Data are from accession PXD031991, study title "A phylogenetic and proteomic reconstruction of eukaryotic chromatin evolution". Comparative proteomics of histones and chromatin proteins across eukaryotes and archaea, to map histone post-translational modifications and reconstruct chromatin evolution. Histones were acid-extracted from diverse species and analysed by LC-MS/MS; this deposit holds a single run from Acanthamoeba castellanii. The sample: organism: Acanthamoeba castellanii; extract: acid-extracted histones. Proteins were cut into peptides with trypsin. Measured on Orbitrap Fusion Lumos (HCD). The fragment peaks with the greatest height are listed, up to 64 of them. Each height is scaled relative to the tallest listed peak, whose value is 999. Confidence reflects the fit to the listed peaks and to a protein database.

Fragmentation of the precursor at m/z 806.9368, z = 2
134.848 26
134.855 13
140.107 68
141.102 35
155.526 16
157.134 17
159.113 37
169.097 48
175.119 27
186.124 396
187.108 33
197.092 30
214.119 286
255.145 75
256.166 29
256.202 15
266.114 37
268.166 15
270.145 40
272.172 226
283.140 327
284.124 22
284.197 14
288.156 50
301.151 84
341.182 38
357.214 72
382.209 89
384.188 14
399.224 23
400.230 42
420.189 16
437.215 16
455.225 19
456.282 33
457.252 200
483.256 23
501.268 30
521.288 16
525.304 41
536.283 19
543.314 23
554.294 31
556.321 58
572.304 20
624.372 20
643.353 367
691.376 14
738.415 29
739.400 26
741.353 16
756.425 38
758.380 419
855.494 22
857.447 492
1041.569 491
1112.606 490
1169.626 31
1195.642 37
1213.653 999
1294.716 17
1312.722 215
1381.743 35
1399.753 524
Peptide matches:
* NVSVTAK[Propionyl]VDSVGQPR (very likely)
PTMs: propionylation on K7; Chemical formula: C68H117N21O24; Calculated mass: 1611.8580 Da; Precursor error: +0.6 ppm; Matched intensity: 93%; Precursor neutral mass: 1611.859 Da
Fragment annotation: [(175.119, "y1"), (272.172, "y2"), (400.230, "y3"), (457.252, "y4"), (556.321, "y5"), (643.353, "y6"), (758.380, "y7"), (857.447, "y8"), (1041.569, "y9"), (521.288, "y9^2+"), (1112.606, "y10"), (1312.722, "y12"), (1399.753, "y13"), (214.119, "b2"), (301.151, "b3"), (501.268, "b5"), (572.304, "b6"), (756.425, "b7"), (855.494, "b8"), (1213.653, "b12"), (255.145, "y2-NH3"), (741.353, "y7-NH3"), (1294.716, "y12-H2O"), (1381.743, "y13-H2O"), (691.376, "y13-H2O^2+"), (197.092, "b2-NH3"), (283.140, "b3-H2O"), (284.124, "b3-NH3"), (382.209, "b4-H2O"), (483.256, "b5-H2O"), (554.294, "b6-H2O"), (738.415, "b7-H2O"), (739.400, "b7-NH3"), (1195.642, "b12-H2O"), (186.124, "a2"), (159.113, "int. VS-CO"), (169.097, "int. VS-H2O"), (187.108, "int. VS"), (256.166, "int. AK[Propionyl]"), (256.202, "int. K[Propionyl]V-CO"), (270.145, "int. SVT-H2O"), (284.197, "int. K[Propionyl]V"), (288.156, "int. SVT"), (357.214, "int. TAK[Propionyl]"), (399.224, "int. K[Propionyl]VD"), (456.282, "int. VTAK[Propionyl]")]